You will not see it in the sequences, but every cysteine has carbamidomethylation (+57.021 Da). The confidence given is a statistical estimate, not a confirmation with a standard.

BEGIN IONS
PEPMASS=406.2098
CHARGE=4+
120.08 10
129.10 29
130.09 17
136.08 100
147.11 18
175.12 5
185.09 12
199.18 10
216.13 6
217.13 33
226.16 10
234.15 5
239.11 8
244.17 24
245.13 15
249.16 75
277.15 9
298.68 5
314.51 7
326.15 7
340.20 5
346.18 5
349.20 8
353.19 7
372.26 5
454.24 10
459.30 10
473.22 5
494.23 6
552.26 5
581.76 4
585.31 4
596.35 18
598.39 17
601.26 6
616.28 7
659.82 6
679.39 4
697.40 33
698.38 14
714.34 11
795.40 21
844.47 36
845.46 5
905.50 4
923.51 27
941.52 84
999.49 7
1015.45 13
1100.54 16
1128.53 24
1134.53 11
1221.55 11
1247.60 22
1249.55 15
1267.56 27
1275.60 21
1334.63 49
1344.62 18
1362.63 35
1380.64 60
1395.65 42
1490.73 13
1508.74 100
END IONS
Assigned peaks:
120.08 → imm. F
129.10 → y1-H2O+
130.09 → y1-NH3+
147.11 → y1+
199.18 → a2+
216.13 → y2-H2O+
234.15 → y2+
698.38 → b6+
795.40 → y6+
1395.65 → y11+
1490.73 → y12-H2O+
1508.74 → y12+
Suggested sequence: ILGREEEEREFSK
How sure: 99%
Mods: none
Error: -0.4 ppm
Bond coverage: 6 of 12
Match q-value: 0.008
Protein: Non-lysosomal glucosylceramidase (LOC113497787, A0A7E5VY89)
Observed mass: 1620.810 Da
Order taken from the database: G3-E6, E8-F11

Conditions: The study's record names Spodoptera frugiperda and Trichoplusia ni. The sample: strain: High Five; material: cells; extract: tryptic peptides, high pH reversed-phase prefractionated; method: MaxQuant Andromeda peak list, HCD FTMS. Proteins were proteolysed with trypsin. The software merged each recognised isotope cluster into one peak at charge 1.